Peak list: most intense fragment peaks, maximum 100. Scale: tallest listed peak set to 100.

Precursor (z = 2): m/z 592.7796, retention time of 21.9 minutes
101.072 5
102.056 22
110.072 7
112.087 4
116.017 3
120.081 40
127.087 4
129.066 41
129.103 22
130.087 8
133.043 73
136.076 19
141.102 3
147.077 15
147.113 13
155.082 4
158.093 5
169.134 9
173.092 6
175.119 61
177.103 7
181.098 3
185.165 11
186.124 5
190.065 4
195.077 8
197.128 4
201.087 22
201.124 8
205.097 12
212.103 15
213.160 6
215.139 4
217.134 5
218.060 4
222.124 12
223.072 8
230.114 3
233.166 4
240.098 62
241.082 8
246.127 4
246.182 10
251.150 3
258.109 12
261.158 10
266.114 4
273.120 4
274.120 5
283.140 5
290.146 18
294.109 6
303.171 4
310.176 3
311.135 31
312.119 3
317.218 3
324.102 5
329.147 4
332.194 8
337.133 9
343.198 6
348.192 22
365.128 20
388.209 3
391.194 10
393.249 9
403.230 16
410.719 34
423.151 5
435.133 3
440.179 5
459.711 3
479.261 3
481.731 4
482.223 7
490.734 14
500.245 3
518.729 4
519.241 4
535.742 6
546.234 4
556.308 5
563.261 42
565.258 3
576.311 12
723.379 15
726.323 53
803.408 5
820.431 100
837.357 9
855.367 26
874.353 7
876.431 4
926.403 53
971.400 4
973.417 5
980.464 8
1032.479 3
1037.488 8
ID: FGC[Carbamidomethyl]PFK[Carbamidomethyl]TDR
Match confidence: 0.90
Intensity explained: 37%
Bond coverage: 8 of 8
Ion assignments: 175.119 -> y1; 290.146 -> y2; 391.194 -> y3; 576.311 -> y4; 723.379 -> y5; 820.431 -> y6; 410.719 -> y6²⁺; 980.464 -> y7; 490.734 -> y7²⁺; 1037.488 -> y8; 519.241 -> y8²⁺; 205.097 -> b2; 365.128 -> b3; 158.093 -> y1-NH3; 273.120 -> y2-NH3; 803.408 -> y6-NH3; 481.731 -> y7-H2O²⁺; 482.223 -> y7-NH3²⁺; 177.103 -> a2; 337.133 -> a3; 112.087 -> R-NH3 immonium; 120.081 -> F immonium; 133.043 -> C(cam) immonium

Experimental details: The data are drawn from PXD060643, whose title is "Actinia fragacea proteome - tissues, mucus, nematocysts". Sampled organism(s): Actinia fragacea. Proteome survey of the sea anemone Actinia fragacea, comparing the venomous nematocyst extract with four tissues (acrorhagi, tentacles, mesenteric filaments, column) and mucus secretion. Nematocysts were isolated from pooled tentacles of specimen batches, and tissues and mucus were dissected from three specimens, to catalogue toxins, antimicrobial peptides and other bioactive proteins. Sample details: extract: SDT buffer protein extract, trypsin digest. Peptides were generated by digestion with trypsin. The measurements used Q Exactive HF as the mass spectrometer and HCD for fragmentation.